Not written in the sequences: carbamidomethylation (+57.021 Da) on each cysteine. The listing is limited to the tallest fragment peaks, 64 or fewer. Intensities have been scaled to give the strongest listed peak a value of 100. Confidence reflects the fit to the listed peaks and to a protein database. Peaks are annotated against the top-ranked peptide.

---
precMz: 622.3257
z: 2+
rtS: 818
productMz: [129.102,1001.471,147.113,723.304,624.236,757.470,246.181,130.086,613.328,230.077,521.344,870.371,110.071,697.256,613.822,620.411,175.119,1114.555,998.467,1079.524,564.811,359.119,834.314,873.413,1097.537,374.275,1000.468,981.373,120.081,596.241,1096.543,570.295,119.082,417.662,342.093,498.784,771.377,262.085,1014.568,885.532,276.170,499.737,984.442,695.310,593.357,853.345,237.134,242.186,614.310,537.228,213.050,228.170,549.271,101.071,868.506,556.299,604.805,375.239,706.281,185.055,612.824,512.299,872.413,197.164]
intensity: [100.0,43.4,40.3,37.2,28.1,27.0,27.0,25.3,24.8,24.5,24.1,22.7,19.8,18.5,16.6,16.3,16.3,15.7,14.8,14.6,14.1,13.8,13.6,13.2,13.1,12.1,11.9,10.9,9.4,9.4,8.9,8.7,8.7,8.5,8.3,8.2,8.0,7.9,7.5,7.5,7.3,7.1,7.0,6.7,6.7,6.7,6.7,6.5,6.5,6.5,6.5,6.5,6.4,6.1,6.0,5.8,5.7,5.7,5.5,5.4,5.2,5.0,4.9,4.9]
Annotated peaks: y1-H2O 129.102 | y1 147.113 | b6 723.304 | b5 624.236 | y6 757.470 | y2 246.181 | y1-NH3 130.086 | b2 230.077 | y4 521.344 | b7 870.371 | Imm-H 110.071 | y5 620.411 | b8 998.467 | b9-H2O 1079.524 | y9^2 564.811 | b3 359.119 | b9 1097.537 | y3 374.275 | Imm-F 120.081 | a5 596.241 | b3-NH3 342.093 | y8-H2O^2 498.784 | y8 1014.568 | y7 885.532 | internal-FK 276.170 | b8^2 499.737 | a6 695.310 | b7-NH3 853.345 | internal-HV 237.134 | b2-NH3 213.050 | y2-H2O 228.170 | b9^2 549.271 | Imm-Q 101.071 | y7-NH3 868.506 | y9-NH3^2 556.299 | internal-VFK 375.239 | b6-NH3 706.281 | internal-HVFK 512.299
What it could be: {"DNEQHVFKVK": "99%"}
Molecular formula: C55H86N16O17
Theoretical neutral mass: 1242.6357 Da
Precursor mass error: +0.9 ppm
Explained intensity: 68%
Bonds covered: 9 of 9
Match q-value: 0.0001
Protein's organism: Homo sapiens
Neutral mass: 1242.637 Da
Order not shown by the fragments: none

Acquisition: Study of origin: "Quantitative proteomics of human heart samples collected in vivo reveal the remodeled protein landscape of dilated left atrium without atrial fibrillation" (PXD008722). Material from Homo sapiens was analysed. Deep label-free proteomics of cardiac biopsies taken during mitral valve surgery from patients with mitral valve regurgitation and dilated left atrium but no atrial fibrillation, comparing right atrium, left atrium and left ventricle. These runs cover only right atrial biopsies from three individuals, each pre-fractionated into 12 high-pH fractions. Protease for the digest: trypsin. How were the spectra acquired? On Q Exactive, using HCD.